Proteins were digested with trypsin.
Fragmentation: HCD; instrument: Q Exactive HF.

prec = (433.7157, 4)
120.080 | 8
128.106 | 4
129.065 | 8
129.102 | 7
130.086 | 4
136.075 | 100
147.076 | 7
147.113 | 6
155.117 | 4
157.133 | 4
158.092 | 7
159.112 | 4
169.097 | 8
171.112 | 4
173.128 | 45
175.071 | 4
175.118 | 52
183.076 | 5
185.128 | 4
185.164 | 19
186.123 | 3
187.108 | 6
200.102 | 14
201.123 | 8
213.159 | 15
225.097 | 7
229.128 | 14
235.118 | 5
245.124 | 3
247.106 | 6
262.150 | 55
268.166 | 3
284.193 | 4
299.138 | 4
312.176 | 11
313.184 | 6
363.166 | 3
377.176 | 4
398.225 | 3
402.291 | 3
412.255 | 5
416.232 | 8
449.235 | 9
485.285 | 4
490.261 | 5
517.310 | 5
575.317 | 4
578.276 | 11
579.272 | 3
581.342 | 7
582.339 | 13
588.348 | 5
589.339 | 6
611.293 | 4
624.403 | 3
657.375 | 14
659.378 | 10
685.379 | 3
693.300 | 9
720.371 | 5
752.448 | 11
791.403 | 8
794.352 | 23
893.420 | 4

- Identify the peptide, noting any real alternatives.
  #1 VLAQYYTVTDEHHR | 99%

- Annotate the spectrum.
  Y immonium: 136.075
internal LA-CO: 157.133
y1-NH3: 158.092
internal TV-CO: 173.128
y1: 175.118
internal LA: 185.128
a2: 185.164
internal AQ: 200.102
internal TV: 201.123
b2: 213.159
b3: 284.193
y2: 312.176
internal LAQ: 313.184
internal AQY: 363.166
b4: 412.255
y3: 449.235
b5: 575.317
y4: 578.276
y9^2: 579.272
y5: 693.300
b6-H2O: 720.371
y6: 794.352
y7: 893.420

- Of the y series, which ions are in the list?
  y1, y2, y3, y4, y5, y6, y7 and y9.